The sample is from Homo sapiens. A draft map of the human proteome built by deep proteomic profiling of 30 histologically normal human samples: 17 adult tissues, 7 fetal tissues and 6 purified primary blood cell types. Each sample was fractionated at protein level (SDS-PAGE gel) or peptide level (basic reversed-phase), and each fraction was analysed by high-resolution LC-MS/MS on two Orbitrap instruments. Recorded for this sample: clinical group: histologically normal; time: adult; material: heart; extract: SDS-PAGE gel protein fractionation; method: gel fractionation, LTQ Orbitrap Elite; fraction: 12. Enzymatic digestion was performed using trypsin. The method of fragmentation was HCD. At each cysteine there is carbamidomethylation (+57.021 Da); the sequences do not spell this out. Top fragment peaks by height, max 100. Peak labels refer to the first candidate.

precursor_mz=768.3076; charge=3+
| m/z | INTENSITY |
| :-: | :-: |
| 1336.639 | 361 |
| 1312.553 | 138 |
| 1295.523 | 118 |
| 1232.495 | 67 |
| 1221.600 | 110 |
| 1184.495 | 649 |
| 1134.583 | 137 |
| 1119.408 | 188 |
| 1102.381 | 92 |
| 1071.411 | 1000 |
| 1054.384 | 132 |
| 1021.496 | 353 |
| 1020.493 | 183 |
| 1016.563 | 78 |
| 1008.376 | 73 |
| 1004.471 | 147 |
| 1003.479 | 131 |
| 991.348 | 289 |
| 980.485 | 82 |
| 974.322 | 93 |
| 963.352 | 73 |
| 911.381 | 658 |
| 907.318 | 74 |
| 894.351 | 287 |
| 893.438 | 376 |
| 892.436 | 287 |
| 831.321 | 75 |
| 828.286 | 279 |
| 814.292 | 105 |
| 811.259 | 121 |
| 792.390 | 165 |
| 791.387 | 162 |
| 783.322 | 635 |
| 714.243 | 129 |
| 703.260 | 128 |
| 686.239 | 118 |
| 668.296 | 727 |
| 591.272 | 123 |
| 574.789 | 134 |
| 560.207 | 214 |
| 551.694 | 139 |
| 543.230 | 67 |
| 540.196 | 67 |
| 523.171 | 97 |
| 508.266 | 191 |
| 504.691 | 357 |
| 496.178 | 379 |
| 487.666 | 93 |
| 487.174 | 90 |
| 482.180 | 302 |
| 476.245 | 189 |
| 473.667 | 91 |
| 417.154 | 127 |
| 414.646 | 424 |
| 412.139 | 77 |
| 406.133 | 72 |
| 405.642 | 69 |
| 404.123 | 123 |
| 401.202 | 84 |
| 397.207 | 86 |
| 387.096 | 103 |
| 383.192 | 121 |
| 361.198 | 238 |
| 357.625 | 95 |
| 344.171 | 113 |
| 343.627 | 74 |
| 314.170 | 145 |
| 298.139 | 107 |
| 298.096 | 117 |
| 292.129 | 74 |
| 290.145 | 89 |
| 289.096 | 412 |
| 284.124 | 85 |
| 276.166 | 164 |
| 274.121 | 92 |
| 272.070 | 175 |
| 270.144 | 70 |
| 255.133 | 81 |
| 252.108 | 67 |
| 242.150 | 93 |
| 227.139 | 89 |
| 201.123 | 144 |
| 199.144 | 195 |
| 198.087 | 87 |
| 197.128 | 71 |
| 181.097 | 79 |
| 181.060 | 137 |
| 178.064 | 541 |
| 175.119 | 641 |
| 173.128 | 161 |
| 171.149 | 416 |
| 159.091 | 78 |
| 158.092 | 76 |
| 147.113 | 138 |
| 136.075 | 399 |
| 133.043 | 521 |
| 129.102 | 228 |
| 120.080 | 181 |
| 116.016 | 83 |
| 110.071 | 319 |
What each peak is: no ion series assigned
ID: not identified
Precursor neutral mass: 2301.901 Da